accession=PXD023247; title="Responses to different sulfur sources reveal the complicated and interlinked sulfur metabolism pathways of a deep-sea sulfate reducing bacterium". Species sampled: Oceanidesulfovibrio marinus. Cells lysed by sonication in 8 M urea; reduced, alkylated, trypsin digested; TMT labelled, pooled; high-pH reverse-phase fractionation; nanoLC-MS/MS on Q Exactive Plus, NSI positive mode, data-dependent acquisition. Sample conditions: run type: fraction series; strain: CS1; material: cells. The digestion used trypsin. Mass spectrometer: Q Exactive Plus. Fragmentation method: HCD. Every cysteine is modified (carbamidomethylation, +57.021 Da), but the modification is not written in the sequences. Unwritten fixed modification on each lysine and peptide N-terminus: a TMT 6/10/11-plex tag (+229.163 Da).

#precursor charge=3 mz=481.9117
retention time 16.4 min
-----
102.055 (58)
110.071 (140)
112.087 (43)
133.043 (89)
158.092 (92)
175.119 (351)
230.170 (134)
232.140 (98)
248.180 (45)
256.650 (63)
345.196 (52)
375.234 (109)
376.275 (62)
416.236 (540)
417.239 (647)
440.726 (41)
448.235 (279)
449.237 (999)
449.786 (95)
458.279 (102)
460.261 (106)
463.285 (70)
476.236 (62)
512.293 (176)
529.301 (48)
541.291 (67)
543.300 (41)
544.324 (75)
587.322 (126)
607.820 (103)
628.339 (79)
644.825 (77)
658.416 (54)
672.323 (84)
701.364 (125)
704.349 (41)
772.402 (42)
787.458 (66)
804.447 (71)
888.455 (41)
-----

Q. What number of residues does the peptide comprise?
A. Peptide length = 10 residues.

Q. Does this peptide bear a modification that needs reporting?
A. Negative.

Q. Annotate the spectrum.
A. y1 +R 175.119 | y3 +SL 375.234 | y4 +H 512.293 | y4^2 256.650 | y5 +C 672.323 | b1 +D 345.196 | b2 +L 458.279 | b3 +E 587.322 | b4 +N 701.364 | b5 +A 772.402 | y1-NH3 158.092 | prec-NH3^3 476.236 | imm. E 102.055 | imm. H 110.071 | imm. R-NH3 112.087 | imm. C(cam) 133.043 | intact tag 230.170

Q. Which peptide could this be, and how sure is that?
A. DLENACHSLR
P(correct): 99%